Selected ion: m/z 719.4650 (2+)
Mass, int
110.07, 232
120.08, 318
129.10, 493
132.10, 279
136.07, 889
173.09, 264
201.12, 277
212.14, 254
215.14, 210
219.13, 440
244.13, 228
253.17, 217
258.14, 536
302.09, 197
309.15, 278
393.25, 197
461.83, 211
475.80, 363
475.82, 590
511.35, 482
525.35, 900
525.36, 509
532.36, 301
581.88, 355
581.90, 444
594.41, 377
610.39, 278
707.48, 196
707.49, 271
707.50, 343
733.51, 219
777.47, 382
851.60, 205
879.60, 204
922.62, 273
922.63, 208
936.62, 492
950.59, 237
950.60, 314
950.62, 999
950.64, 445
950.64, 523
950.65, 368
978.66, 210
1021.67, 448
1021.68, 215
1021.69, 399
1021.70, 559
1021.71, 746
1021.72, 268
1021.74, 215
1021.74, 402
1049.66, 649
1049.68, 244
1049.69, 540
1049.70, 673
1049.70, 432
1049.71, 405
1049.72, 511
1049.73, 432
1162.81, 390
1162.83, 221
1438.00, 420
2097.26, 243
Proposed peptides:
* LPRKVITAAVIGSL - 99%
Molecular formula: C66H120N18O17
Calculated monoisotopic mass: 1436.9079 Da
Mass error: +5.3 ppm
Share of listed intensity explained: 30%
Bond coverage: 8 of 13
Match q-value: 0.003
Taxon: Homo sapiens
Order taken from the database: L1-V5, T7-A8
Marked peaks:
132.10  y1
201.12  y2-H2O
219.13  y2
244.13  internal TAA
258.14  y3-H2O
475.82  b9 2+
525.35  b10 2+
581.88  b11 2+
594.41  b5
610.39  b12 2+
707.49  b6
879.60  b8
922.62  a9
950.62  b9
1021.69  a10
1049.69  b10
1162.81  b11

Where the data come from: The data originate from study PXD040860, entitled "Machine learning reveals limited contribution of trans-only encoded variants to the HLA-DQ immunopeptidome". The specimen is from Homo sapiens. The sample: run type: fraction series; strain: IHW09060; material: HLA-homozygous B lymphoblastoid cells; medium: RPMI with 15% fetal bovine serum and sodium pyruvate; extract: HLA-DQ-bound peptides (SPVL3 antibody affinity eluate); fraction: RP-HPLC fraction 23. Digestion protocol: none (no protease). Instrument used: TripleTOF 5600.